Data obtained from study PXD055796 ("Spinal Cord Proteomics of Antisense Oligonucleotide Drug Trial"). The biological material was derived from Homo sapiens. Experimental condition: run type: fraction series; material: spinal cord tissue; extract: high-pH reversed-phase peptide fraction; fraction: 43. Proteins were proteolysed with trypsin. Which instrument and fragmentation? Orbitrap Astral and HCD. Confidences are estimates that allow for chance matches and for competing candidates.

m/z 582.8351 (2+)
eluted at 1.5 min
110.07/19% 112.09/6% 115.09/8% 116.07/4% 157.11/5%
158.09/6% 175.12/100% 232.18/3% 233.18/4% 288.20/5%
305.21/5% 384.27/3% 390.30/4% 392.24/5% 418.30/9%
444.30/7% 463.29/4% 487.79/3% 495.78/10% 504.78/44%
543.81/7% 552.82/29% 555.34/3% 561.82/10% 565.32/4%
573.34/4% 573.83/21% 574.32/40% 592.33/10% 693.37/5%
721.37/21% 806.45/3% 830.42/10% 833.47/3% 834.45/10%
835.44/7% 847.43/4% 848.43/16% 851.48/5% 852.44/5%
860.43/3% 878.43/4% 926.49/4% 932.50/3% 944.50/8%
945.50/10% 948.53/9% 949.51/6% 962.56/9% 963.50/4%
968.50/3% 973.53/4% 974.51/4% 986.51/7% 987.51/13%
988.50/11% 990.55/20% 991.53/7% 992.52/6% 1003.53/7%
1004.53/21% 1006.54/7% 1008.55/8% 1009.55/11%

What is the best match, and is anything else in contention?
(tmtpro)-SAEELRR, probability 95%

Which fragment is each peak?
y_1 (175.12), prec-NH3++ (574.32), b_4 (721.37), prec-H2O++ (573.83), b_6 (990.55), b_6++ (495.78), b_5 (834.45), b_3 (592.33), a_6 (962.56), y_3 (444.30), R-NH3 immonium (112.09), y_1-NH3 (158.09), intact tag (305.21), b_1 (392.24), a_4 (693.37), y_1-H2O (157.11), b_2 (463.29), b_6-NH3 (973.53), y_4 (573.34), a_5 (806.45), y_4-H2O (555.34)